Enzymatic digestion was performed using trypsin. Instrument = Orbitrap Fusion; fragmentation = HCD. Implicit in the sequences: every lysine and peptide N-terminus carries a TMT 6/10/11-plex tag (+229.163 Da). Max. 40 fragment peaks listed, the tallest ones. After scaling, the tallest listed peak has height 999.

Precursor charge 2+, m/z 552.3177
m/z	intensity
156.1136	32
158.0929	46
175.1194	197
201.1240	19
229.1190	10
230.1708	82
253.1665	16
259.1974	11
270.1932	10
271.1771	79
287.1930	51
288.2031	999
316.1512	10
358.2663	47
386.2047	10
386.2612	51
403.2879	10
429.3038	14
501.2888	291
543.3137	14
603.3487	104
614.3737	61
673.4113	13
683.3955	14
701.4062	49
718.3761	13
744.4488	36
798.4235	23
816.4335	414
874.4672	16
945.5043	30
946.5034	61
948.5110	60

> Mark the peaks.
mz,ion
175.12,y1
288.20,y2
603.35,y5
718.38,y6
287.19,b1
386.26,b2
501.29,b3
614.37,b4
701.41,b5
816.43,b6
158.09,y1-NH3
270.19,y2-H2O
271.18,y2-NH3
386.20,y3-NH3
683.40,b5-H2O
798.42,b6-H2O
259.20,a1
358.27,a2
673.41,a5
543.31,prec-H2O 2+
201.12,int. LS
229.12,int. DL
316.15,int. DLS
230.17,tag ion

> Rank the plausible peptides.
GVDLSDLR (0.99)

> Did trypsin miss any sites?
None.

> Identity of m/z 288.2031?
The peak at m/z 288.2031 is assigned to y2, which represents the last 2 residues (LR), charge 1+.

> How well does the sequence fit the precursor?
The calculated value is m/z 552.3165, and the resulting error is +2.1 ppm.